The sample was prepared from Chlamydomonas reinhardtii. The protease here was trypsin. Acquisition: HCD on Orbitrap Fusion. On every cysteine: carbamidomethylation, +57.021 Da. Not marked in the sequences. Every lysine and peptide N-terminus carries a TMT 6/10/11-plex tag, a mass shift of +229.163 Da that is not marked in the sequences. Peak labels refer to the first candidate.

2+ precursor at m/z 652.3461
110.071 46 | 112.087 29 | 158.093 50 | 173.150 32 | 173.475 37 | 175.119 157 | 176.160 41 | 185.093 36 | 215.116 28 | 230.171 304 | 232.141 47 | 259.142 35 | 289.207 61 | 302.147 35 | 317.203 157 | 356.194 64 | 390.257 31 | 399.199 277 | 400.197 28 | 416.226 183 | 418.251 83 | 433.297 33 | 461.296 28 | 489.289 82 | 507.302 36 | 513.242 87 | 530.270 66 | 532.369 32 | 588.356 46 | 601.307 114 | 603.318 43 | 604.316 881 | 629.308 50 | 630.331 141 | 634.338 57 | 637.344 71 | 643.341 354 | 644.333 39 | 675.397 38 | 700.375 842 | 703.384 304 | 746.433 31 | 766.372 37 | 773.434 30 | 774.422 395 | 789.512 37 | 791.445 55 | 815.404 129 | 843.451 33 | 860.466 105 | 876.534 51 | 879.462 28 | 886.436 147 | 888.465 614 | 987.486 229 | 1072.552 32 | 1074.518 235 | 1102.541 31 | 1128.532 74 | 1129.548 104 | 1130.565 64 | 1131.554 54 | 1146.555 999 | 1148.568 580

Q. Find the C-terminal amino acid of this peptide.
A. That is arginine (R).

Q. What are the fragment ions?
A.
y1: 175.12
y2: 232.14
y4: 416.23
y5: 530.27
y6: 601.31
y7: 700.38
y8: 815.40
y9: 886.44
y10: 987.49
b1: 317.20
b2: 418.25
b3: 489.29
b4: 604.32
b5: 703.38
b6: 774.42
b7: 888.47
b9: 1072.55
y1-NH3: 158.09
y2-NH3: 215.12
y3-NH3: 302.15
y4-NH3: 399.20
y5-NH3: 513.24
a1: 289.21
a2: 390.26
a3: 461.30
a7: 860.47
precursor-H2O++: 643.34
int PS: 185.09
imm R-NH3: 112.09
intact tag: 230.17

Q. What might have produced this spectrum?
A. STADVANPSGR
Probability correct: 99%
Other possibilities: none

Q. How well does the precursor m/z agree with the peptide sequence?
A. The theoretical value, m/z 652.3438, yields a relative error of +3.5 ppm.

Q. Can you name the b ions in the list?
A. b1, b2, b3, b4, b5, b6, b7 and b9.

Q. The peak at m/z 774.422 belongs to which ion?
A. m/z 774.422 is identified as b6, representing the first 6 residues (STADVA), charge 1+.